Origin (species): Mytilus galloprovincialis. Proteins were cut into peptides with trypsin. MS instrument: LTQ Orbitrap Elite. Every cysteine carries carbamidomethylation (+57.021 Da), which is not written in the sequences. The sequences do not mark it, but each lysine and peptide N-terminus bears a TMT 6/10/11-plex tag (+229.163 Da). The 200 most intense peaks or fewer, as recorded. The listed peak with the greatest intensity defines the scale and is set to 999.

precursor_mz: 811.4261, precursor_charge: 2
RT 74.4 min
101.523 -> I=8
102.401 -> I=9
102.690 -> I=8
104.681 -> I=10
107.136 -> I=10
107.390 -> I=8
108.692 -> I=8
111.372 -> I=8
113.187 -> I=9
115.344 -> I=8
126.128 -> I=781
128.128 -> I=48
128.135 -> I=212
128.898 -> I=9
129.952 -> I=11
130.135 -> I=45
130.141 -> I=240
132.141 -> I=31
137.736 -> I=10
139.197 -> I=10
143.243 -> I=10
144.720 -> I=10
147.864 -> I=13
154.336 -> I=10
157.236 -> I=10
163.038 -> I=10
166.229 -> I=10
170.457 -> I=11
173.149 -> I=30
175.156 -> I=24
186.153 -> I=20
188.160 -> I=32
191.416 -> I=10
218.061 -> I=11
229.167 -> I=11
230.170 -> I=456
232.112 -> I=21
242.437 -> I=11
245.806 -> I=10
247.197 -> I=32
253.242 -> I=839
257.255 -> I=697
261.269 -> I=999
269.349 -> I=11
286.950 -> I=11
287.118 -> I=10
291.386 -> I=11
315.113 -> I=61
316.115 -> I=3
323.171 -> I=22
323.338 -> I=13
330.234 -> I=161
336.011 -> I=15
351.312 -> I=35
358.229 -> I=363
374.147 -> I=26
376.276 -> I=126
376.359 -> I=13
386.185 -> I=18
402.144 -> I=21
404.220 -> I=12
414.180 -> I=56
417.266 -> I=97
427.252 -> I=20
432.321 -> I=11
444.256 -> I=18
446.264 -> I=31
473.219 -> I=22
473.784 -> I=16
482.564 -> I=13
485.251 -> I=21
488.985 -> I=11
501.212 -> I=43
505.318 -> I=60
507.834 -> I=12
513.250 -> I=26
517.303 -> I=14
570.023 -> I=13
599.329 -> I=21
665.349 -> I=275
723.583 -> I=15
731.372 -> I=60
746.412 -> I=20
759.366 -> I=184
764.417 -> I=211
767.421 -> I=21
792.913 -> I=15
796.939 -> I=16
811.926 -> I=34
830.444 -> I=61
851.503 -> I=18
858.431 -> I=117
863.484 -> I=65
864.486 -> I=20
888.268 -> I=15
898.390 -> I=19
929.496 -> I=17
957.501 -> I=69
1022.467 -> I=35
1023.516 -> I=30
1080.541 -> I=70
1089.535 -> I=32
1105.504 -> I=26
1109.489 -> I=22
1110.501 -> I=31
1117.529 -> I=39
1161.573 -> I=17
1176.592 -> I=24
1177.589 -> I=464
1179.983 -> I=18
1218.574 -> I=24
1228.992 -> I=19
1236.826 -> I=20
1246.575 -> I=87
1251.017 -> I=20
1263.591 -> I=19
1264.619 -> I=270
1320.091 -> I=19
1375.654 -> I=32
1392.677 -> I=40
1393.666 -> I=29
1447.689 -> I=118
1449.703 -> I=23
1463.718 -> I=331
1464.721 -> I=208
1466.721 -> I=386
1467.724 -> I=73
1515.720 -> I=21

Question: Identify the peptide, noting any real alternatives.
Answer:
1) QSPGCVVCEK	very strong

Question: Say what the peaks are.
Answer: {"126.13": "reporter", "128.13": "reporter", "128.14": "reporter", "130.14": "reporter", "130.14": "reporter", "230.17": "intact tag", "315.11": "internal PGC", "316.12": "internal PGC isotope", "330.23": "a1", "358.23": "b1", "376.28": "y1", "402.14": "internal SPGC", "414.18": "internal PGCV", "417.27": "a2", "427.25": "b2-H2O", "505.32": "y2", "513.25": "internal PGCVV", "599.33": "b4", "665.35": "y3", "731.37": "a5", "746.41": "y4-H2O", "759.37": "b5", "764.42": "y4", "830.44": "a6", "858.43": "b6", "863.48": "y5", "864.49": "y5 isotope", "957.50": "b7", "1023.52": "y6", "1080.54": "y7", "1089.54": "a8", "1117.53": "b8", "1177.59": "y8", "1218.57": "a9", "1246.58": "b9", "1264.62": "y9"}

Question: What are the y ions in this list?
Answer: y1, y2, y3, y4, y5, y6, y7, y8 and y9.

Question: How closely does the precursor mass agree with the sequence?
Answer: theoretical_mz=811.4257; error=+0.4 ppm.

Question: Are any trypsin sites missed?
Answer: None present.

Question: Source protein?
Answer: Tyrosine-protein kinase ephrin type A/B receptor-like domain-containing protein (MGAL_10B024072, A0A8B6FCM7), residues 179 to 188.